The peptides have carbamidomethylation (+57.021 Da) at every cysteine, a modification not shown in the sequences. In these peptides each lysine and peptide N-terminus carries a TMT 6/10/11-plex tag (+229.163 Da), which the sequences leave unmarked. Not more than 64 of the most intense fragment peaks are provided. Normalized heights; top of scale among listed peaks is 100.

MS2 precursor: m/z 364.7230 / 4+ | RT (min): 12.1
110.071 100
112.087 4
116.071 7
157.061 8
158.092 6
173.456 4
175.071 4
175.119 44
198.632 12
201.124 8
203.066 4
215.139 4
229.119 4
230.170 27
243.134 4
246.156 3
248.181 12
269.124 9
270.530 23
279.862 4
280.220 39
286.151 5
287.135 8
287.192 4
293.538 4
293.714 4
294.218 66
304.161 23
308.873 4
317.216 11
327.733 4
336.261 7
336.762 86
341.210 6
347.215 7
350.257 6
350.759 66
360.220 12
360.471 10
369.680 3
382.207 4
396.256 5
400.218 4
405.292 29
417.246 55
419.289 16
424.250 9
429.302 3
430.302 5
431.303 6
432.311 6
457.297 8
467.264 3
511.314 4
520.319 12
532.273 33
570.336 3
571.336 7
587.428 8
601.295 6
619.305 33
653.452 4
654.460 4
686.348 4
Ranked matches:
1. KLHSDLER [very high, 99%]
Chemical formula: C58[13C]8H112N16[15N]2O18 | Mass error: +1.2 ppm | Share of listed intensity explained: 63% | Bond coverage: 7 of 7 | Neutral mass: 1454.863 Da | Stretches of unproven order: none
Peak identities: imm(H) 110.071 | imm(R-NH3) 112.087 | y1-NH3+ 158.092 | internal-SD-CO 175.071 | y1+ 175.119 | internal-DL-CO 201.124 | internal-SD 203.066 | internal-LE-CO 215.139 | internal-DL 229.119 | whole tag 230.170 | internal-LE 243.134 | b3+++ 279.862 | y2-H2O+ 286.151 | y2-NH3+ 287.135 | b1++ 294.218 | y2+ 304.161 | b4+++ 308.873 | b5+++ 347.215 | b2++ 350.759 | parent-H2O++++ 360.220 | parent-H2O++++ 13C 360.471 | y6-H2O++ 369.680 | y3-NH3+ 400.218 | y3+ 417.246 | b3++ 419.289 | b5-H2O++ 511.314 | b5++ 520.319 | y4+ 532.273 | b1+ 587.428 | y5-H2O+ 601.295 | y5+ 619.305

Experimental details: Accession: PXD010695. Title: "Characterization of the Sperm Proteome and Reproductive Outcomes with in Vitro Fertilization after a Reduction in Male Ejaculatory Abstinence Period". Derived from Homo sapiens. Recorded for this sample: material: sperm from semen; clinical group: normal. The sample was digested using trypsin. Setup: Orbitrap Fusion, HCD.